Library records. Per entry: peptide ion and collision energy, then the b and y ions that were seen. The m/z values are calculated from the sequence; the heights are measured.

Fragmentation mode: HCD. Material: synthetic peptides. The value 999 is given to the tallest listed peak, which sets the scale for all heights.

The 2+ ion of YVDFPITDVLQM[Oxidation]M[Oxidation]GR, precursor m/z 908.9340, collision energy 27
175.12	20	y1
232.14	40	y2
263.14	260	b2
378.17	869	b3
379.18	130	y3
525.23	200	b4
526.21	120	y4
622.29	60	b5
646.82	709	y11(2+)
654.27	180	y5
720.35	310	y12(2+)
735.37	60	b6
767.35	210	y6
777.87	40	y13(2+)
827.40	20	y14(2+)
836.42	30	b7
866.42	120	y7
951.45	30	b8
981.45	190	y8
1050.51	40	b9
1082.50	360	y9
1163.60	20	b10
1195.58	120	y10
1292.63	999	y11
1439.70	50	y12
1554.73	70	y13

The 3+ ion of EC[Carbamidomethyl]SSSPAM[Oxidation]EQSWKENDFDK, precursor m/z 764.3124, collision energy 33
147.11	150	y1
262.14	210	y2
290.08	270	b2
377.11	20	b3
409.21	280	y3
524.24	80	y4
584.77	20	y9(2+)
638.28	160	y5
713.32	50	y11(2+)
767.32	260	y6
786.84	160	y12(2+)
822.35	190	y13(2+)
870.88	999	y14(2+)
895.42	210	y7
914.40	300	y15(2+)
957.91	180	y16(2+)
1001.43	260	y17(2+)
1081.49	160	y8
1168.53	220	y9
1296.59	60	y10
1425.63	90	y11

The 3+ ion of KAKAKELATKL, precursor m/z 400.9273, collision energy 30
132.10	999	y1
200.14	646	b2
260.20	705	y2
328.23	235	b3
328.71	176	b6(2+)
361.24	352	y3
385.25	176	b7(2+)
399.27	352	b4
420.77	176	b8(2+)
432.28	823	y4
471.29	470	b9(2+)
501.32	352	y9(2+)
527.37	118	b5
535.34	294	b10(2+)
536.84	999	y10(2+)
545.37	646	y5
656.41	235	b6
873.54	235	y8
941.58	235	b9

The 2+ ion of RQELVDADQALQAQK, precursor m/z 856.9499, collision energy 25
346.21	666	y3
563.78	666	b10(2+)
719.87	333	b13(2+)
741.39	999	b6
786.45	666	y7
927.45	666	b8
972.51	666	y9
1126.55	333	b10
1239.63	666	b11
1367.69	666	b12
1438.73	666	b13